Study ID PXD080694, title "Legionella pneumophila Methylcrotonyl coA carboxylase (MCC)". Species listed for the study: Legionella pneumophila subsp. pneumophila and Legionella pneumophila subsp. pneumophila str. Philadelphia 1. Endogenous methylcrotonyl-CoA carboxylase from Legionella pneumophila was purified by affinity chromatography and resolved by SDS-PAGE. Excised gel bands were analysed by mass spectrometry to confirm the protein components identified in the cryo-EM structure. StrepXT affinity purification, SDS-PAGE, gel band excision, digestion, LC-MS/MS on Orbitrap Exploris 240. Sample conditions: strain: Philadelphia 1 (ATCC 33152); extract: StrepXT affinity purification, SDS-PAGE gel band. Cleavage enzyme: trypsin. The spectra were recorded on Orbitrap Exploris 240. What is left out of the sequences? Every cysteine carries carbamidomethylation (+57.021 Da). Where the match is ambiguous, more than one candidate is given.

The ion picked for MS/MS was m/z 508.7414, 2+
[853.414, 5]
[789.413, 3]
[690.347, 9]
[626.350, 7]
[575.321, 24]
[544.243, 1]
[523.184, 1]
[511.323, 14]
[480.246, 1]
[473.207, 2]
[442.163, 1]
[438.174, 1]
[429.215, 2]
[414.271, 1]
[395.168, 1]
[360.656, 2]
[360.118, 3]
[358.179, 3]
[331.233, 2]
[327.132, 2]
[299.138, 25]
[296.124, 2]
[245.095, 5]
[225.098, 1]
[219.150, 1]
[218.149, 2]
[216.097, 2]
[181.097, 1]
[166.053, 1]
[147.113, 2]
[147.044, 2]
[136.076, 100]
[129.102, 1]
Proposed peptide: YYDPM(+15.99)IAK
Assignment confidence: secure, 99%
Other contenders: -
Monoisotopic mass: 1015.4685 Da
Share of listed intensity explained: 91%
Bond coverage: 6 of 7
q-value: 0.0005
Protein match: Biotin carboxylase (lpg1829, Q5ZUG9)
Protein's organism: Legionella pneumophila
Annotation:
129.10,y1-H2O
136.08,Imm-Y
147.11,y1
218.15,y2
245.10,int(PM(+15.99))
299.14,a2
327.13,b2
331.23,y3
358.18,int(PM(+15.99)I)
414.27,y4-CH4SO
429.22,int(PM(+15.99)IA)
442.16,b3
473.21,int(DPM(+15.99)I)
511.32,y5-CH4SO
523.18,int(YDPM(+15.99))
575.32,y5
626.35,y6-CH4SO
690.35,y6
789.41,y7-CH4SO
853.41,y7